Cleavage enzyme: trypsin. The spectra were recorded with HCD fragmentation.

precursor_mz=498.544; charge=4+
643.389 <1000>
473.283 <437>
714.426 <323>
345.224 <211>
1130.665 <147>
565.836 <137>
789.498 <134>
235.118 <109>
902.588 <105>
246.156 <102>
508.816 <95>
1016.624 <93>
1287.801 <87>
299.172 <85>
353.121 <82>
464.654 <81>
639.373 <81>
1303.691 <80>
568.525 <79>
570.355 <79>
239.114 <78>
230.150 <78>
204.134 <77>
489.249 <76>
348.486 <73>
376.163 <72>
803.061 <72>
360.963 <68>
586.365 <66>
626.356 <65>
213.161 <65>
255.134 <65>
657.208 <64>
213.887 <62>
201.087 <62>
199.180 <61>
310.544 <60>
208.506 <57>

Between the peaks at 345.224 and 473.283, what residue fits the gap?
That is a gap of 128.059, so it matches glutamine (Q) (residue mass 128.059).

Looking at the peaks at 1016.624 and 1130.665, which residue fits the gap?
The spacing of 114.041 matches asparagine (N), whose residue mass is 114.043.

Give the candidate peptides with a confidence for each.
TKPHVLILGGNFAGLQVAR (prob. 0.99)

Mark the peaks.
internal VL: 213.16
b(2): 230.15
internal PH: 235.12
y(2): 246.16
internal GLQ: 299.17
y(3): 345.22
internal GGNF: 376.16
y(4): 473.28
b(10)^2+: 508.82
b(11)^2+: 565.84
y(5): 586.37
y(6)-NH3: 626.36
b(12)^2+: 639.37
y(6): 643.39
y(7): 714.43
b(7): 789.50
b(8): 902.59
b(10): 1016.62
b(11): 1130.67

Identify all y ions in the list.
y2, y3, y4, y5, y6 and y7.